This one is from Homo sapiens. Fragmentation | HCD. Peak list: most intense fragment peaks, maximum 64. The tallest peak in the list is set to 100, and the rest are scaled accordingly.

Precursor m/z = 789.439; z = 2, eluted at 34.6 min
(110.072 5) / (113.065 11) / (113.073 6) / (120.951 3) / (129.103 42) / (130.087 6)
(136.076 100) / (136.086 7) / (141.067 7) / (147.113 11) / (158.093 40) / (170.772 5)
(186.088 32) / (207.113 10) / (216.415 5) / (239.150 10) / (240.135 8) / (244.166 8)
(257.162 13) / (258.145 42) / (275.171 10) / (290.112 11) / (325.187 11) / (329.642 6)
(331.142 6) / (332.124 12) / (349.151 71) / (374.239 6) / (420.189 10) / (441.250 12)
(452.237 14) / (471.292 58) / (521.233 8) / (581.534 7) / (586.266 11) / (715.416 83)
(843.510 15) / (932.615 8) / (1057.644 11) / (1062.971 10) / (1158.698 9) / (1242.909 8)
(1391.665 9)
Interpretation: NAYATTIKPFPVQK, probability 99%
Modifications: none; Formula: C74H116N18O20; Theoretical neutral mass: 1576.8613 Da; Share of listed intensity explained: 78%; Species: Homo sapiens; Observed mass: 1576.863 Da; Order not shown by the fragments: N1-A2, T6-I7, P9-F10
What each peak is:
mz,ion
136.08,immonium Y
715.42,y6
349.15,b3
471.29,y4
129.10,y1-H2O
258.15,y2-NH3
158.09,a2
186.09,b2
843.51,y7
257.16,y2-H2O
441.25,int PFPV
332.12,b3-NH3
147.11,y1
1057.64,y9
325.19,int PVQ
420.19,b4
275.17,y2
1158.70,y10
521.23,b5
374.24,y3
331.14,b3-H2O
130.09,y1-NH3